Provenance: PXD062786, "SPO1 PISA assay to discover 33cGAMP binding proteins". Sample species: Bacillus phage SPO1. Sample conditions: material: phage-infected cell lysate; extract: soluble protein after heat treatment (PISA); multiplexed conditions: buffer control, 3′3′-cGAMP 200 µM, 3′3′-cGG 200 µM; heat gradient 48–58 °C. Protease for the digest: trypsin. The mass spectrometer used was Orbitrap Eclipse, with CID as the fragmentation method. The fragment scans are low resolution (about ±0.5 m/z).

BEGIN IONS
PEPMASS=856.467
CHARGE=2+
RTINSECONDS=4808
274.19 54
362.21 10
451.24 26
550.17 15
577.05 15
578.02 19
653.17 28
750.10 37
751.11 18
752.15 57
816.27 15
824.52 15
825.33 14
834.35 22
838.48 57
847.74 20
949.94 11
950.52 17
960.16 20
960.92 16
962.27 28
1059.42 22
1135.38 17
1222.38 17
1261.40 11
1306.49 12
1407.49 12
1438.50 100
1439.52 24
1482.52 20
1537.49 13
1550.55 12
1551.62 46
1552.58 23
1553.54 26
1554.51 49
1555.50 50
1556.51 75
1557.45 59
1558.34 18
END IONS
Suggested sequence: (+304.21)-GQYVVVNASTDVR
Probability: 99%
Modifications: a TMTpro tag on the N-terminus | Formula: C68[13C]7H123N19[15N]2O24 | Monoisotopic mass: 1710.9225 Da | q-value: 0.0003 | Residues whose order the peaks leave open: Q2-Y3, N7-A8, S9-D11
Explained peaks:
m/z 274.19: y2
m/z 577.05: y5
m/z 960.16: y9
m/z 1059.42: y10
m/z 362.21: b1
m/z 653.17: b3
m/z 752.15: b4
m/z 950.52: b6
m/z 1135.38: b8
m/z 1438.50: b11
m/z 1537.49: b12
m/z 834.35: b5-NH3
m/z 1306.49: b10-NH3
m/z 1222.38: y11 or b9
m/z 1439.52: b11 M+1